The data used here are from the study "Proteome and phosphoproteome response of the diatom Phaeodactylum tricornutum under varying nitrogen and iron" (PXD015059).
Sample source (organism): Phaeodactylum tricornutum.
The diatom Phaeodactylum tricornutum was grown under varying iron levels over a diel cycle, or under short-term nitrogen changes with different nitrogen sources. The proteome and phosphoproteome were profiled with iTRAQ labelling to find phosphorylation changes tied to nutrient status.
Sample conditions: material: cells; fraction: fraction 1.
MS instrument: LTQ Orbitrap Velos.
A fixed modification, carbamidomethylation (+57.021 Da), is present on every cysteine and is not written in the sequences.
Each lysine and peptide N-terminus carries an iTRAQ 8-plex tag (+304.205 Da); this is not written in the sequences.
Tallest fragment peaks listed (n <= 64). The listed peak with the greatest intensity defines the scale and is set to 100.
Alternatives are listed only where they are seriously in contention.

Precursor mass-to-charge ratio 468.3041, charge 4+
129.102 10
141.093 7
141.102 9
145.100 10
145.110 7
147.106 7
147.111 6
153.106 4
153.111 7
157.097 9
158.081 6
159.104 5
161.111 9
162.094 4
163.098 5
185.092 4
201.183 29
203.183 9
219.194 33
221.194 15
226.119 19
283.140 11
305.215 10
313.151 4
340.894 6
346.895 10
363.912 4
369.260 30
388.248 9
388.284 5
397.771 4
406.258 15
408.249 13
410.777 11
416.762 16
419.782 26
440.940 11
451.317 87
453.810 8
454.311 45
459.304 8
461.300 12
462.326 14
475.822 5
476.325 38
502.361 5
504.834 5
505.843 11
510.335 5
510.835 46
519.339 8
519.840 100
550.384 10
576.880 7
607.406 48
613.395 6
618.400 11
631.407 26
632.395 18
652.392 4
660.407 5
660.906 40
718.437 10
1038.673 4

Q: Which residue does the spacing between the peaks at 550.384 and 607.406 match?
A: Observed 57.022, residue mass 57.021, matched to glycine (G).

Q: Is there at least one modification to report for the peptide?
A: No, none.

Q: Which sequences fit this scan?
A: KTLSPQGVK
Match confidence: 99%

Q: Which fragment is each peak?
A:
b4(2+)	519.840
y1	451.317
y3	607.406
b4-H2O(2+)	510.835
b7(2+)	660.906
b3(2+)	476.325
b1(2+)	369.260
b2(2+)	419.782
internal-PQ	226.119
b6(2+)	632.395
y5(2+)	416.762
y5-NH3(2+)	408.249
b2-H2O(2+)	410.777
internal-PQG	283.140
y2	550.384
whole tag	305.215
internal-GV-CO	129.102
y4-NH3	718.437
internal-GV	157.097
b7-NH3(2+)	652.392
b4	1038.673
internal-SP	185.092
internal-SPQ	313.151

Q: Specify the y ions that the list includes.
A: y1, y2, y3 and y5.